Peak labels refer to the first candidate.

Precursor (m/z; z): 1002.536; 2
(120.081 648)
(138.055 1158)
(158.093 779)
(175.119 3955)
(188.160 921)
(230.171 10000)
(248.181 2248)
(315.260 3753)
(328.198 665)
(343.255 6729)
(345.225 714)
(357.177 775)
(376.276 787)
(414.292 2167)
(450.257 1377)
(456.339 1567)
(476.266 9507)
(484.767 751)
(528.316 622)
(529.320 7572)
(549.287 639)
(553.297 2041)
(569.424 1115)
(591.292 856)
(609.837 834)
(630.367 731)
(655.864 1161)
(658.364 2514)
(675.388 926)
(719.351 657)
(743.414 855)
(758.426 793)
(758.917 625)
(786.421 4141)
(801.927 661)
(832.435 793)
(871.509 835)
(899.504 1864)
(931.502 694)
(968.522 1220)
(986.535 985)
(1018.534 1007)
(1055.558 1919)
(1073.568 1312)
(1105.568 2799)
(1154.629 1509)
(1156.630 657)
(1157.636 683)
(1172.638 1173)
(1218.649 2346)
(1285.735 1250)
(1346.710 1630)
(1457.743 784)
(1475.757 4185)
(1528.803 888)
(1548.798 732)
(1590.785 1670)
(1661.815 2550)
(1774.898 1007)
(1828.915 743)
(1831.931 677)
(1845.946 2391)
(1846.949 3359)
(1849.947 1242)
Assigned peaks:
ion	m/z
y1 +R	175.119
y3 +AV	345.225
y4 +M	476.266
y5 +D	591.292
y6 +Q	719.351
y7 +I	832.435
y8 +V	931.502
y9 +S	1018.534
y10 +S	1105.568
y11 +L	1218.649
y12 +Q	1346.710
y13 +E	1475.757
y14 +D	1590.785
y15 +A	1661.815
b1 +[+229.1629]-L	343.255
b2 +A	414.292
b3 +D	529.320
b4 +E	658.364
b5 +Q	786.421
b6 +L	899.504
b7 +S	986.535
b8 +S	1073.568
b9 +V	1172.638
b12 +IQD	1528.803
y1-NH3	158.093
y3-NH3	328.198
y13-H2O	1457.743
b7-H2O	968.522
b8-H2O	1055.558
b9-H2O	1154.629
a1	315.260
a4	630.367
a5	758.426
a6	871.509
IQD internal	357.177
tag ion	230.171
ID: [+229.1629]-LADEQLSSVIQDMAVR
Conf.: 99%
Runners-up: none
Mods: a TMT 6/10/11-plex tag on the N-terminus
Taxon: Homo sapiens
Neutral mass: 2003.057 Da

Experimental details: The sample analysed here came from Homo sapiens. Experimental condition: material: lung tissue; clinical group: never-smoker lung adenocarcinoma without EGFR or ALK alteration; extract: tryptic peptides, high-pH reversed-phase fraction, global proteome; fraction: 15. Enzyme: trypsin. Fragmentation: HCD; instrument: Q Exactive.